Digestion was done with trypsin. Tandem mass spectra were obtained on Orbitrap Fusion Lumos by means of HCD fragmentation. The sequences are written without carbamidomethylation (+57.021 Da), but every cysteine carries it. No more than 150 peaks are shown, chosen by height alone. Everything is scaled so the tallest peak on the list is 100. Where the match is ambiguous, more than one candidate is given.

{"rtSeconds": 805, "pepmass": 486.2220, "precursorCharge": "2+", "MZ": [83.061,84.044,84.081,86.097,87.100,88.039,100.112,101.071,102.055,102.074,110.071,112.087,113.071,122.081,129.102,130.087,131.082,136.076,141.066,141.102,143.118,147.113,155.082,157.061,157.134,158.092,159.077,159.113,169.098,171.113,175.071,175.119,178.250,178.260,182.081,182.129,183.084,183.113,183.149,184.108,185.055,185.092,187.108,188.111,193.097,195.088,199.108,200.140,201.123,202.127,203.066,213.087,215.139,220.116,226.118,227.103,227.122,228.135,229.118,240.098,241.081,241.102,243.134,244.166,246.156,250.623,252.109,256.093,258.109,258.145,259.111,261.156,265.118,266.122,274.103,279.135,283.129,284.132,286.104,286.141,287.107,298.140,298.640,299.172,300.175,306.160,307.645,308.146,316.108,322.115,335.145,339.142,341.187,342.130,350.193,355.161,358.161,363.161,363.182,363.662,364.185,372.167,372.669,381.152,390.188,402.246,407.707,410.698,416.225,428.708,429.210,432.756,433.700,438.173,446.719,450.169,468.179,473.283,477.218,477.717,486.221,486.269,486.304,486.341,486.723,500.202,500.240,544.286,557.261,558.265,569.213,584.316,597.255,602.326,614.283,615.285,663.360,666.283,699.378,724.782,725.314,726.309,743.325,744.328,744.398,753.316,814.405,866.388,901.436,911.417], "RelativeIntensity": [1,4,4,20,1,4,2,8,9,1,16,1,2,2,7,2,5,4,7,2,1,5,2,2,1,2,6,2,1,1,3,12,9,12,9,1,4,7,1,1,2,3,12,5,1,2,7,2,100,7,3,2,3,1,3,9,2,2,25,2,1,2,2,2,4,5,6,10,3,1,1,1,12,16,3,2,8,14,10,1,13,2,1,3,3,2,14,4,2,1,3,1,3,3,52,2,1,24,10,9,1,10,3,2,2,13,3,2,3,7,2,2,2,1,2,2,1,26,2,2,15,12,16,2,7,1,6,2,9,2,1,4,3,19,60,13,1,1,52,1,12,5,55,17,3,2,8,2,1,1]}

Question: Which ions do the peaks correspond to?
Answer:
84.044	imm(E-H2O)
86.097	imm(L/I)
87.100	imm(L/I) 13C
88.039	a1
102.055	imm(E)
110.071	imm(H)
112.087	imm(R-NH3)
158.092	y1-NH3
175.119	y1
195.088	internal GH
201.123	a2
202.127	a2 13C
215.139	internal LE-CO
229.118	b2
243.134	internal LE
250.623	y4++
252.109	internal GGH
279.135	y5++
306.160	y2
307.645	y6++
308.146	y6++ 13C
358.161	b3
363.161	y7-H2O++
363.182	y3
363.662	y7-H2O++ 13C
364.185	y3 13C
372.167	y7++
372.669	y7++ 13C
381.152	internal EGGH
428.708	y8++
429.210	y8++ 13C
477.218	p-H2O++
477.717	p-H2O++ 13C
486.221	p++
500.240	y4
557.261	y5
558.265	y5 13C
597.255	y6-NH3
614.283	y6
615.285	y6 13C
666.283	b7
725.314	y7-H2O
743.325	y7
744.328	y7 13C

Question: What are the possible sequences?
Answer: DLEGGHGMR (prob. 0.99)

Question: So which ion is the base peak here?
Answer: That peak, m/z 201.123, is a2: the first 2 residues (DL), charge 1+, minus CO.

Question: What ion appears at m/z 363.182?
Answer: The m/z 363.182 peak is y3, meaning the last 3 residues (GMR), charge 1+.